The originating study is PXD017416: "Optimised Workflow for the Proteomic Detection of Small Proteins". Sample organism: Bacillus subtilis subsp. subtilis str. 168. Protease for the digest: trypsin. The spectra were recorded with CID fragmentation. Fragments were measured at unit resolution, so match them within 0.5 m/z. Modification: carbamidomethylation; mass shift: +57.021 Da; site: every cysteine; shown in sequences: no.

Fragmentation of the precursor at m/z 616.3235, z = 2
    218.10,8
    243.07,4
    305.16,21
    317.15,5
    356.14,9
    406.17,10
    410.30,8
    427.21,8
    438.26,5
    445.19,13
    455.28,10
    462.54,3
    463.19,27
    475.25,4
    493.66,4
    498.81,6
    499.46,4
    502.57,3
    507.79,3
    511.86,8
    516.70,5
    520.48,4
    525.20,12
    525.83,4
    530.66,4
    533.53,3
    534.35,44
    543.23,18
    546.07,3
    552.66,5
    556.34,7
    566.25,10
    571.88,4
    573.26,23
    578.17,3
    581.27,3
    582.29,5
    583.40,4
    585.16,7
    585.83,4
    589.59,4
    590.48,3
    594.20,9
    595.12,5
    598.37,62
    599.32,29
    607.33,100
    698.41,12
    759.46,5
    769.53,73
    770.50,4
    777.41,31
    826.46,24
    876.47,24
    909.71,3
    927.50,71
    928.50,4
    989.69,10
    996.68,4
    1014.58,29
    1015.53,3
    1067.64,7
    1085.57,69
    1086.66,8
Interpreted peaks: 218.10 [y2 +AQ] | 305.16 [y3 +S] | 406.17 [y4 +T] | 463.19 [y5 +G] | 534.35 [y6 +A] | 777.41 [y8 +RS] | 876.47 [y9 +V] | 989.69 [y10 +L] | 243.07 [b3 +GGQ] | 356.14 [b4 +L] | 455.28 [b5 +V] | 698.41 [b7 +RS] | 769.53 [b8 +A] | 826.46 [b9 +G] | 927.50 [b10 +T] | 1014.58 [b11 +S] | 1085.57 [b12 +A] | 543.23 [b12 2+] | 445.19 [y5-H2O] | 759.46 [y8-H2O] | 438.26 [b5-NH3] | 996.68 [b11-H2O] | 1067.64 [b12-H2O] | 427.21 [a5] | 607.33 [parent-H2O 2+] | 770.50 [b8 isotope] | 928.50 [b10 isotope] | 1015.53 [b11 isotope] | 1086.66 [b12 isotope]
Best hit: GGQLVRSAGTSAQ
How sure: near certain, 99%
Alternative assignments: -
Molecular formula: C49H86N18O19; Theoretical neutral mass: 1230.6317 Da; Error: +0.6 ppm; Bond coverage: 9 of 12; Observed mass: 1230.632 Da